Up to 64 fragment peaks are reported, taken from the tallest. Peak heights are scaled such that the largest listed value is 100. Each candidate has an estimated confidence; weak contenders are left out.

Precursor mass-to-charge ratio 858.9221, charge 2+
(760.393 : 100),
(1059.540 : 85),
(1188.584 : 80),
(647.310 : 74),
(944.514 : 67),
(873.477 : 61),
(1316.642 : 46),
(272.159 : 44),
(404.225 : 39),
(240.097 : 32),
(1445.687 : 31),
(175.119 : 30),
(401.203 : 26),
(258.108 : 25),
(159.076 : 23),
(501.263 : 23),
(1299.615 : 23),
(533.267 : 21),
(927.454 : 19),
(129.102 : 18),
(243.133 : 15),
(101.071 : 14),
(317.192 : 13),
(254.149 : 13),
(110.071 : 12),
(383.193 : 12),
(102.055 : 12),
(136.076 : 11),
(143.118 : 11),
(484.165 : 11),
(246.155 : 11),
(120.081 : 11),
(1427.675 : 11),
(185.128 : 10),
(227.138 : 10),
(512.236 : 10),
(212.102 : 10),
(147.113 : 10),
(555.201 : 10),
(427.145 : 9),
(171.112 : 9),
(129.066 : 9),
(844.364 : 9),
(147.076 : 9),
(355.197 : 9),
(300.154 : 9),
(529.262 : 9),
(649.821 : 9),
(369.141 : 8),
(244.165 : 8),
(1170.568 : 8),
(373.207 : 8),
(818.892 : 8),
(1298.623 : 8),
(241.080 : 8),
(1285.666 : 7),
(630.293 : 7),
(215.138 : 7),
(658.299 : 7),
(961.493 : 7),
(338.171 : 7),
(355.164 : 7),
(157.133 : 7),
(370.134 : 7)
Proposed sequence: TGIEQEDALLNESAAR
Reliability: secure
Close rivals: none found
Chemical formula: C70H117N21O29; Matched intensity: 83%; Bond coverage: 14 of 15; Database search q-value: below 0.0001; Species: Drosophila melanogaster
Fragment assignments: 760.393 -> y7 | 1059.540 -> y10 | 1188.584 -> y11 | 647.310 -> y6 | 944.514 -> y9 | 873.477 -> y8 | 1316.642 -> y12 | 272.159 -> b3 | 404.225 -> y4 | 240.097 -> EQ-18 internal | 1445.687 -> y13 | 175.119 -> y1 | 401.203 -> b4 | 258.108 -> EQ internal | 159.076 -> b2 | 501.263 -> a5 | 1299.615 -> y12-17 | 533.267 -> y5 | 243.133 -> IE internal | 101.071 -> Q immonium | 317.192 -> y3 | 254.149 -> b3-18 | 383.193 -> b4-18 | 102.055 -> E immonium | 143.118 -> GI-28 internal | 246.155 -> y2 | 1427.675 -> y13-18 | 185.128 -> AL internal | 512.236 -> b5-17 | 171.112 -> GI internal | 844.364 -> b8 | 300.154 -> GIE internal | 529.262 -> b5 | 649.821 -> y12-18(2+) | 244.165 -> a3 | 1170.568 -> y11-18 | 373.207 -> a4 | 1298.623 -> y12-18 | 215.138 -> IE-28 internal | 658.299 -> b6 | 157.133 -> AL-28 internal

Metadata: The specimen is from Drosophila melanogaster. The digestion used trypsin. The mass spectrometer used was Q Exactive, with HCD as the fragmentation method.